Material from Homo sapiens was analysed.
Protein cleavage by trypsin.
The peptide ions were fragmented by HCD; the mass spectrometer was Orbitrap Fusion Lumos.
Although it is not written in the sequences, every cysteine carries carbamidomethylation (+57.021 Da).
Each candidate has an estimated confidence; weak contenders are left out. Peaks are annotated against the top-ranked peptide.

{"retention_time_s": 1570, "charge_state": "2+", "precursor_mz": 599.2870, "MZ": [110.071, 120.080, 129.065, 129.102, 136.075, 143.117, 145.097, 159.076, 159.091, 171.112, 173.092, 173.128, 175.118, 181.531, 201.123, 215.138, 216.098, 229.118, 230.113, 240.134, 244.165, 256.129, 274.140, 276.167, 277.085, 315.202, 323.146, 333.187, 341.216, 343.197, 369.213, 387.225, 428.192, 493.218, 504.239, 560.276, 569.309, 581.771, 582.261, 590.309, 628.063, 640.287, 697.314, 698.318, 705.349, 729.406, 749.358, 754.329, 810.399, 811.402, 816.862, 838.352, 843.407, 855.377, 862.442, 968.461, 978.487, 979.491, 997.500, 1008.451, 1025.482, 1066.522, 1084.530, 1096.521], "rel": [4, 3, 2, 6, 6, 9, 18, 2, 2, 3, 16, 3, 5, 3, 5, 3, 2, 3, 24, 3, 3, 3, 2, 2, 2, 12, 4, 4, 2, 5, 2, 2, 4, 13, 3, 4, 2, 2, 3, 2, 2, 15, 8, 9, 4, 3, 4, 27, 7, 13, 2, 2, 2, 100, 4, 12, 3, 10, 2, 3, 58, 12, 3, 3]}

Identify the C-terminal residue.
R, that is, arginine.

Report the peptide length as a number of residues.
It contains 11 residues.

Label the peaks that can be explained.
y1+ (175.118), y3+ (333.187), y4+ (493.218), y5+ (640.287), y6+ (754.329), y7+ (855.377), y7++ (428.192), y8+ (968.461), y9+ (1025.482), y10+ (1096.521), b2+ (173.092), b3+ (230.113), b4+ (343.197), b7+ (705.349), y7-NH3+ (838.352), y9-NH3+ (1008.451), y9-H2O++ (504.239), a2+ (145.097), a4+ (315.202), internal AG (129.065), internal GI-CO (143.117), internal SA (159.076), internal GI (171.112), internal IT (215.138), internal TN (216.098), F immonium (120.080)

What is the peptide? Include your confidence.
  TAGITNFCSAR | 99%

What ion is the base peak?
m/z 855.377 = y7+; the last 7 residues (TNFCSAR), charge 1+.

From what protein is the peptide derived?
Transcriptional adapter 2-alpha (TADA2A, O75478), residues 291 to 301.